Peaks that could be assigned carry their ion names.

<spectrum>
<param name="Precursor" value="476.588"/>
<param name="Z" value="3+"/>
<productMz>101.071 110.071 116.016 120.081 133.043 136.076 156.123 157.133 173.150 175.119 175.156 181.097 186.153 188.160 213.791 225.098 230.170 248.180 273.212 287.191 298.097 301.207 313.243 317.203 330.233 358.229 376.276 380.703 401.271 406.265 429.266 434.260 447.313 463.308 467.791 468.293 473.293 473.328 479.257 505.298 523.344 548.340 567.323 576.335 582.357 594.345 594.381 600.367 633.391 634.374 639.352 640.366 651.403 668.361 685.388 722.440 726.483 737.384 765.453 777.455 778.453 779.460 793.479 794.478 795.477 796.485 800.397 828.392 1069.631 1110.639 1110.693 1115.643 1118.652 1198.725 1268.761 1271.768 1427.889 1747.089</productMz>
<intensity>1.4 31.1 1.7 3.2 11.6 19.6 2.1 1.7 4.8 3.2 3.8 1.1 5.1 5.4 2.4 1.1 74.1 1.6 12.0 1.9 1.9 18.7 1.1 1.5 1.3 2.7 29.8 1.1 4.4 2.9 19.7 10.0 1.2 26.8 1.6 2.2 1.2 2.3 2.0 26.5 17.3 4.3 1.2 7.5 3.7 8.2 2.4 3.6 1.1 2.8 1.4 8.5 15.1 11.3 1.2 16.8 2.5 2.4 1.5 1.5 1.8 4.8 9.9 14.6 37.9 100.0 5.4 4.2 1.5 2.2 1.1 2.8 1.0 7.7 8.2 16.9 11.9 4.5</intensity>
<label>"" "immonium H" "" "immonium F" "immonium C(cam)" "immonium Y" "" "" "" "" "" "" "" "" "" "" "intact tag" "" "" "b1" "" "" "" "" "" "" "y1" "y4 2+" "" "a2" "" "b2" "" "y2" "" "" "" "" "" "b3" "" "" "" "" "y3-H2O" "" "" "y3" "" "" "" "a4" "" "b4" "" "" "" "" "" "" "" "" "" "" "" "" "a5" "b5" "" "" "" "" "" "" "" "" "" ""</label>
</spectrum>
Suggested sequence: [TMT6plex]-GFAYC[Carbamidomethyl]HSK[TMT6plex]
Confidence in the match: 0.99
Modified residues: a TMT 6/10/11-plex tag on the N-terminus, carbamidomethylation on C5 and a TMT 6/10/11-plex tag on K8
Theoretical neutral mass: 1426.7433 Da
Share of listed intensity explained: 39%
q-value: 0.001
Observed mass: 1426.742 Da
Stretches of unproven order: none

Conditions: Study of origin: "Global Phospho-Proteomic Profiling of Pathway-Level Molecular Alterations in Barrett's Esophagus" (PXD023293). Sampled organism(s): Homo sapiens. Sample conditions: material: esophageal biopsy; multiplexed: Barrett's esophagus, paired adjacent normal and non-Barrett's control biopsies. Proteolysis was carried out with trypsin. Which instrument? Q Exactive HF-X. The peak lists were processed by MaxQuant, which moves fragments of known charge to their 1+ m/z.